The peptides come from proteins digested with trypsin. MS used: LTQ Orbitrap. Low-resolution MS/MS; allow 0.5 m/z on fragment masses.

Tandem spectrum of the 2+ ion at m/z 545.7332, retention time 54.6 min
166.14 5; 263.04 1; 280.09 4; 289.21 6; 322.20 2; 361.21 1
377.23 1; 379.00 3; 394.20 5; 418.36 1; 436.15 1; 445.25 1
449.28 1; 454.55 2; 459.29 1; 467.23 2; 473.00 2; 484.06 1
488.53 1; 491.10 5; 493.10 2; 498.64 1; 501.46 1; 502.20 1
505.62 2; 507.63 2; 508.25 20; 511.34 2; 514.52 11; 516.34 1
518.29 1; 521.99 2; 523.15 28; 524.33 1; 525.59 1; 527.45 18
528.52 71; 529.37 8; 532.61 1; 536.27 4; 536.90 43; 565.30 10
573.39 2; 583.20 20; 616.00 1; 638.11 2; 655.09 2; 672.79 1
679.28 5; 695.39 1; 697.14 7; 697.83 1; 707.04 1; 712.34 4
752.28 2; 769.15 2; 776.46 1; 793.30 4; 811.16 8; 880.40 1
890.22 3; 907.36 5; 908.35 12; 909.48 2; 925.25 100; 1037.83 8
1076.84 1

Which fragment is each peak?
y1 +F (166.14), y2 +N (280.09), y3 +N (394.20), y4 +N (508.25), y5 +F (655.09), y6 +G (712.34), y7 +G (769.15), b4 (379.00), b6 +GF (583.20), b7 +N (697.14), b8 +N (811.16), b9 +N (925.25), y4-NH3 (491.10), b6-H2O (565.30), b7-H2O (679.28), b8-H2O (793.30), b9-H2O (907.36), b9-NH3 (908.35), precursor-H2O(2+) (536.90)

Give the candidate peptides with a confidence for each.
{"YGTGGFNNNF": "near certain"}

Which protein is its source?
Tubuliform egg casing silk strands structural domain-containing protein (NPIL_571941, A0A8X6MY14), residues 1915 to 1924.